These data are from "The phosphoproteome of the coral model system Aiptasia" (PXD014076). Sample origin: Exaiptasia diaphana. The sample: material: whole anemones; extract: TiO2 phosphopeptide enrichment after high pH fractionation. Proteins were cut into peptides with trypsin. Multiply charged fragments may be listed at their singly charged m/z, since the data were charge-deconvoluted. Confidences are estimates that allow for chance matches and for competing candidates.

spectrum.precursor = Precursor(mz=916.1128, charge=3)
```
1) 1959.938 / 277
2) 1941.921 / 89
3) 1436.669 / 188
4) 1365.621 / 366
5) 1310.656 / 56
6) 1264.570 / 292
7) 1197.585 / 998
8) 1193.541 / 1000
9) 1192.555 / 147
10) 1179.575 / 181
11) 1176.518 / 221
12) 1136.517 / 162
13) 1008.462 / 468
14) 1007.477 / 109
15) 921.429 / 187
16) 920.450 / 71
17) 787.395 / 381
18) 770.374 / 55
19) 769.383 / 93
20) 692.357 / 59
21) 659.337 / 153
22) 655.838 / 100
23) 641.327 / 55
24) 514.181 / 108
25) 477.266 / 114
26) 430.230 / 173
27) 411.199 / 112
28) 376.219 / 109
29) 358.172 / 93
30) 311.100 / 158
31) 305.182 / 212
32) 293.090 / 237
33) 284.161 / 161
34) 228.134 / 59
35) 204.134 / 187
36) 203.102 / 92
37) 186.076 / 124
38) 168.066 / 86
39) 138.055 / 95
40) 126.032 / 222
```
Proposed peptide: TTVQTQQPQNALATAGQSNN[+0.9840]NTTATGK 55%; alternatively TTVQTQQPQNALATAGQSN[+0.9840]NNTTATGK 35%
Source protein: Uncharacterized protein (A0A913WT80) | Residues: 11-37 | Measured neutral mass: 2745.317 Da
Identified fragments for the leading candidate: y12 (1193.54) | b11 (1197.59) | y10 (1008.46) | b7 (787.40) | y14 (1365.62) | y13 (1264.57) | y20 (1959.94) | y12-NH3 (1176.52) | y3 (305.18) | y15 (1436.67) | y9 (921.43) | y2 (204.13) | b11-H2O (1179.58) | b4 (430.23) | y11 (1136.52) | b3-H2O (284.16) | b6 (659.34) | y5 (477.27) | internal-PQNA (411.20) | y4 (376.22) | internal-QTQ (358.17) | b7-H2O (769.38) | b2 (203.10) | y20-H2O (1941.92) | internal-VQ (228.13) | y7 (692.36) | b6-H2O (641.33) | b7-NH3 (770.37)